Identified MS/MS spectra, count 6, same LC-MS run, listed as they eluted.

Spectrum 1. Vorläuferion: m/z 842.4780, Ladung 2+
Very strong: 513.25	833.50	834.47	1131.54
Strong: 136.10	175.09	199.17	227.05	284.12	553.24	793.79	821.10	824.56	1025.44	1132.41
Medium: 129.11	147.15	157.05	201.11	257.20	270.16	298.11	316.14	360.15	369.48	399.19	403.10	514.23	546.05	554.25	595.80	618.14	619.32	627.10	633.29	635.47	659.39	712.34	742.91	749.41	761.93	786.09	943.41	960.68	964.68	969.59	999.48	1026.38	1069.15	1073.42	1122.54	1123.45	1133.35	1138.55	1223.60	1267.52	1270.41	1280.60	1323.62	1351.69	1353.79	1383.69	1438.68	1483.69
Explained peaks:
175.09  y1
1131.54  y12
284.12  b3
553.24  b5
964.68  b9
1122.54  b11
1223.60  b12
1280.60  b13
1351.69  b14
157.05  y1-H2O
316.14  y3-NH3
1383.69  y14-NH3
633.29  y7 or b6-NH3
833.50  precursor-H2O++
554.25  b5 isotope
1132.41  y12 isotope
Proposed peptide: GILIRPLNSSATGATGR
Confidence: 0.98
Close rivals: none close
Precursor error: -0.8 ppm

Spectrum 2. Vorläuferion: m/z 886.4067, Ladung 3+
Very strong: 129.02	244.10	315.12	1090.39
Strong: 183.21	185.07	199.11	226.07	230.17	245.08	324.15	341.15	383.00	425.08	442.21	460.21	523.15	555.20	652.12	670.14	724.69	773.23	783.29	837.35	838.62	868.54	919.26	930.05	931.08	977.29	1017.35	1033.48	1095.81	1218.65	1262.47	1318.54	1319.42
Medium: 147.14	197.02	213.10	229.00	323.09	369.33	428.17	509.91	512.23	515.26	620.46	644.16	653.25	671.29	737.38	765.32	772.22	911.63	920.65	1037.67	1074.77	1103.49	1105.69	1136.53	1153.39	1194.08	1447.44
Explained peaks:
147.14  y1
244.10  y2
315.12  y3
515.26  y5
644.16  y6
773.23  y7
1017.35  y9
1318.54  y12
1447.44  y13
724.69  y13++
838.62  y15++
460.21  b4
783.29  b7
129.02  y1-H2O
226.07  y2-H2O
772.22  y14-H2O++
213.10  b2-H2O
341.15  b3-H2O
442.21  b4-H2O
765.32  b7-H2O
837.35  b8-NH3
670.14  b6 or b12++
1319.42  y12 isotope
Proposed peptide: ETQTPILAQNNEGDEDEEETVAPK
Confidence: 0.99
Close rivals: none close
Precursor error: -0.2 ppm

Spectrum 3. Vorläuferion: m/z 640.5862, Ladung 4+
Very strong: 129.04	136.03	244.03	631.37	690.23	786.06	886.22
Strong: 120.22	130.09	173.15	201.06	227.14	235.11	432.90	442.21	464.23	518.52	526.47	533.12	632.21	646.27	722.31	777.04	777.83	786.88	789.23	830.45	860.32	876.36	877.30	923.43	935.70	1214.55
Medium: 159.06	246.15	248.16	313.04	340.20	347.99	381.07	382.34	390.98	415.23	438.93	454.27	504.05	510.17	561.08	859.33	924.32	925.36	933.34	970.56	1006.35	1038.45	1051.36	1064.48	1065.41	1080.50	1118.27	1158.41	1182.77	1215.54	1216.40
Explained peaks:
244.03  y2
381.07  y3
923.43  y7
1051.36  y8
526.47  y8++
1214.55  y9
722.31  y11++
786.06  y12++
886.22  y14++
935.70  y15++
464.23  b4
561.08  b5
690.23  b6
789.23  b7
438.93  b8++
1158.41  b19++
129.04  y1-H2O
859.33  b8-NH3
248.16  a2
876.36  b8 or b15++
136.03  imm. Y
159.06  imm. W
1215.54  y9 isotope
Proposed peptide: KFSTPEVSLQDIYKDWIQHPK
Confidence: 0.99
Close rivals: none close
Precursor error: -0.5 ppm

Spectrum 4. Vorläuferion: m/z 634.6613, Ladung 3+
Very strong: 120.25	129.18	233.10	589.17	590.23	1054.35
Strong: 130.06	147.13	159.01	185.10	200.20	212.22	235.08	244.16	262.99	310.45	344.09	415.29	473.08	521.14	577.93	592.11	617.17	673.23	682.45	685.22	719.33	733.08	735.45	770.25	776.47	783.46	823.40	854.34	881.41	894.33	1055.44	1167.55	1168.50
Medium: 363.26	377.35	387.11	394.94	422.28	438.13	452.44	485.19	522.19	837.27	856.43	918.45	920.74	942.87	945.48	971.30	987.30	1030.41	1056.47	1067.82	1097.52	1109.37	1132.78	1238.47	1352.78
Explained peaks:
147.13  y1
422.28  y3
682.45  y5
783.46  y6
854.34  y7
1054.35  y9
1167.55  y10
1238.47  y11
1352.78  y12
770.25  y14++
262.99  b2
735.45  b7
129.18  y1-H2O
235.08  a2
120.25  imm. F
1055.44  y9 isotope
Proposed peptide: FDTSVNALSIATMEFKK
Confidence: 0.99
Close rivals: none close
Precursor error: +0.9 ppm

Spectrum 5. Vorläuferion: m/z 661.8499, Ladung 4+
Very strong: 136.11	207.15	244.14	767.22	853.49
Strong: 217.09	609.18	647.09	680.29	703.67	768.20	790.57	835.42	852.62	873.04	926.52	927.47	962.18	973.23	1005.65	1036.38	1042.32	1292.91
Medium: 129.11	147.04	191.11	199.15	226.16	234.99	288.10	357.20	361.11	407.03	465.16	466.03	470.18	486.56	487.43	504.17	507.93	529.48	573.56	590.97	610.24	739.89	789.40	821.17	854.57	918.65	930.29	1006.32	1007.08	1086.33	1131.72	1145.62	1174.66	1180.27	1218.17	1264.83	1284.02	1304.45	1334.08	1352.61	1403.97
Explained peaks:
529.48  y4
789.40  y6
1145.62  y9
573.56  y9++
1292.91  y10
647.09  y10++
703.67  y11++
767.22  y13++
926.52  y16++
962.18  y17++
1005.65  y18++
234.99  b2
1352.61  b14
217.09  b2-H2O
504.17  b5-H2O
207.15  a2
136.11  imm. Y
Proposed peptide: AYSEALSAFGNGALFVEKFIEKPR
Confidence: 0.99
Close rivals: none close
Precursor error: +0.3 ppm

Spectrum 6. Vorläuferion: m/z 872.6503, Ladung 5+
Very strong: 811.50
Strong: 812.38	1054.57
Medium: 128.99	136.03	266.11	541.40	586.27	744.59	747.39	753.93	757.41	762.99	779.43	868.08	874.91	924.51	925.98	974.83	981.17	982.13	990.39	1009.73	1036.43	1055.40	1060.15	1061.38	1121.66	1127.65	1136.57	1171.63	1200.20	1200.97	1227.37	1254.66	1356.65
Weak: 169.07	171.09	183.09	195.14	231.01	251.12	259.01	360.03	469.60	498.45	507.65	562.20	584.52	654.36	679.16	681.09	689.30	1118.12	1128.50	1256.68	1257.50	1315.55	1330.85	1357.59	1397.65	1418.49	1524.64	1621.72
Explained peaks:
586.27  y5
1356.65  y12
1524.64  y14
762.99  y14++
1621.72  y15
811.50  y15++
868.08  y16++
1009.73  y19++
251.12  b2
753.93  b12++
874.91  b14++
1200.20  b20++
1256.68  b21++
128.99  y1-H2O
259.01  y2-NH3
981.17  y18++ or b16-H2O++
1054.57  b8 or b17++
136.03  imm. Y
1357.59  y12 isotope
Proposed peptide: LHEDFIWLHDSLIETEEYAGLIIPPAPAKPDFDGPREK
Confidence: 0.90
Close rivals: none close
Precursor error: +5.8 ppm

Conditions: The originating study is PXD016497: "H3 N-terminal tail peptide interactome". The sample was taken from Xenopus laevis. Recorded for this sample: material: egg extract; extract: biotinylated H3.3 N-terminal tail peptide pull-down, streptavidin beads. Digest: trypsin. Mass spectrometer Orbitrap Fusion, fragmentation HCD. Expect fragment mass errors of up to 0.5 m/z.